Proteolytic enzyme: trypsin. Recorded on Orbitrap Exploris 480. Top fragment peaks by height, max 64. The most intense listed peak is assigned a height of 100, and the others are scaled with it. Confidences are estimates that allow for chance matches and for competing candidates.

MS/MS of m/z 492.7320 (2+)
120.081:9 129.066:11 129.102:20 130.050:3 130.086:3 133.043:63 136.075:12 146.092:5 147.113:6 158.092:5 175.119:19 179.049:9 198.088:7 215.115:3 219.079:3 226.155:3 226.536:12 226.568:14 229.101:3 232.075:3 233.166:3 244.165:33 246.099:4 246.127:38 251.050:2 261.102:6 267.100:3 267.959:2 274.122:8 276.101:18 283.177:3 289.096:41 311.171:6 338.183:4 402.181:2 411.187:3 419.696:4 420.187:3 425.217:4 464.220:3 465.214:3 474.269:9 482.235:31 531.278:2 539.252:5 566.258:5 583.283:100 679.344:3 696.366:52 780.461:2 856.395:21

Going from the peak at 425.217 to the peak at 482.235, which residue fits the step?
The distance between the peaks is 57.018, which fits the residue mass of glycine (G), 57.021.

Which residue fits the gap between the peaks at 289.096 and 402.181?
The spacing comes out at 113.085. That corresponds to leucine or isoleucine (L/I), residue mass 113.084.

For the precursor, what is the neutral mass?
The calculation (m/z − 1.00728) × 2 returns 983.449 Da.

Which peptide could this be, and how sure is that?
GAC(cam)ITGSYR, 0.99

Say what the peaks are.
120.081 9 ?
129.066 11 b2
129.102 20 ?
130.050 3 ?
130.086 3 ?
133.043 63 imm(C(cam))
136.075 12 imm(Y)
146.092 5 ?
147.113 6 ?
158.092 5 y1-NH3
175.119 19 y1
179.049 9 ?
198.088 7 ?
215.115 3 ?
219.079 3 ?
226.155 3 ?
226.536 12 ?
226.568 14 ?
229.101 3 ?
232.075 3 internal AC(cam)
233.166 3 ?
244.165 33 ?
246.099 4 ?
246.127 38 internal C(cam)I-CO
251.050 2 ?
261.102 6 a3
267.100 3 ?
267.959 2 ?
274.122 8 internal C(cam)I
276.101 18 ?
283.177 3 ?
289.096 41 b3
311.171 6 ?
338.183 4 y2
402.181 2 b4
411.187 3 ?
419.696 4 y7-H2O²⁺
420.187 3 y7-NH3²⁺
425.217 4 y3
464.220 3 y8²⁺
465.214 3 y4-NH3
474.269 9 ?
482.235 31 y4
531.278 2 ?
539.252 5 ?
566.258 5 y5-NH3
583.283 100 y5
679.344 3 y6-NH3
696.366 52 y6
780.461 2 ?
856.395 21 y7